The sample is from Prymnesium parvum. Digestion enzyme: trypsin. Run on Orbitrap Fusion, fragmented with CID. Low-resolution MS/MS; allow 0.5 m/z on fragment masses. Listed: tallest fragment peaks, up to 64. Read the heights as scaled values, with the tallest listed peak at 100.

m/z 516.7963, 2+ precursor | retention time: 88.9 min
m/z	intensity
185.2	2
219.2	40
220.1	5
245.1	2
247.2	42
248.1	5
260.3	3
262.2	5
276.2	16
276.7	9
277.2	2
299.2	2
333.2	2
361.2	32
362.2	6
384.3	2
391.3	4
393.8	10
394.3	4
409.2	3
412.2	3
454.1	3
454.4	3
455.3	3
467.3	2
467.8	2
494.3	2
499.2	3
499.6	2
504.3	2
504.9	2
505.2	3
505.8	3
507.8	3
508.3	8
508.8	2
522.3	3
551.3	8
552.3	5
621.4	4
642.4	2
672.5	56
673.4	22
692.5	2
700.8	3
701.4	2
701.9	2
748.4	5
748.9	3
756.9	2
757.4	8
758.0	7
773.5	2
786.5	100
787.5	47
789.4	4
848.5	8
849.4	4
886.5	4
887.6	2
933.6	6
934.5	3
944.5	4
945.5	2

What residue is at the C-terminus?
Lysine (K).

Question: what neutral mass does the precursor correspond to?
Neutral mass = 2 × (m/z − 1.00728) = 1031.578 Da.

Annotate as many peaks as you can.
260.3 [y2+ +LK]; 391.3 [y3+ +M]; 504.3 [y4+ +L]; 672.5 [y6+ +PA]; 786.5 [y7+ +N]; 393.8 [y7++]; 933.6 [y8+ +F]; 467.3 [y8++]; 247.2 [b2+ +VF]; 361.2 [b3+ +N]; 642.4 [b6+ +PAL]; 773.5 [b7+ +M]; 886.5 [b8+ +L]; 219.2 [a2+]; 333.2 [a3+]; 362.2 [b3+ isotope]; 673.4 [y6+ isotope]; 787.5 [y7+ isotope]; 887.6 [b8+ isotope]; 934.5 [y8+ isotope]

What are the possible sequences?
VFNPALMLK [very strong, 99%]

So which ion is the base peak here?
The peak at m/z 786.5 comes from y7+, that is, the last 7 residues (NPALMLK), charge 1+.

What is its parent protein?
Sec16 Sec23-binding domain-containing protein (AB1Y20_015394, A0AB34K0E0), residues 110 to 118.

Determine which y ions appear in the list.
y2, y3, y4, y6, y7 and y8.

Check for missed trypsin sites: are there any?
None were missed.